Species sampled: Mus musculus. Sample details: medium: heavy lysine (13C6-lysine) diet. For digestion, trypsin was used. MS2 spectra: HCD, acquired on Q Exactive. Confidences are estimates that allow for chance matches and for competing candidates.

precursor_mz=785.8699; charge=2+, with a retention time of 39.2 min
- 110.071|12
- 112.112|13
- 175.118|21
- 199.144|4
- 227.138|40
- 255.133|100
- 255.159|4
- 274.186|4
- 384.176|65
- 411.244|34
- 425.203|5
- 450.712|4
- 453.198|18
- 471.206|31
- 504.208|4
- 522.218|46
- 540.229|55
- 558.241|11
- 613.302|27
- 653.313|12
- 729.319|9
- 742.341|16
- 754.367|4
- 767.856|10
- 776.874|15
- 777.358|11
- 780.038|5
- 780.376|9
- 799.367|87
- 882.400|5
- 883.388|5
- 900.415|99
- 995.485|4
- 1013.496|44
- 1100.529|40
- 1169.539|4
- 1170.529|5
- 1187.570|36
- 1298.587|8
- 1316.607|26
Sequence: (+26)-IDESSLTGESDHVR (prob. 90%)
PTMs: an acetaldehyde adduct on the N-terminus; Theoretical neutral mass: 1569.7271 Da; Precursor error: -1.2 ppm; Explained intensity: 88%; Cleavages seen: 11 of 13; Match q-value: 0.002; From protein: Calcium-transporting ATPase (Atp2b3, Q0VF55); Order not shown by the fragments: I1-D2, S10-D11
Ions assigned: 110.071 [imm H] | 112.112 [a1] | 175.118 [y1] | 227.138 [a2] | 255.133 [b2] | 274.186 [y2] | 384.176 [b3] | 411.244 [y3] | 450.712 [y8(2+)] | 453.198 [b4-18] | 471.206 [b4] | 540.229 [b5-18] | 558.241 [b5] | 613.302 [y5] | 653.313 [b6-18] | 742.341 [y6] | 754.367 [b7-18] | 777.358 [p-17(2+)] | 799.367 [y7] | 882.400 [y8-18] | 883.388 [y8-17] | 900.415 [y8] | 995.485 [y9-18] | 1013.496 [y9] | 1100.529 [y10] | 1169.539 [y11-18] | 1170.529 [y11-17] | 1187.570 [y11] | 1298.587 [y12-18] | 1316.607 [y12]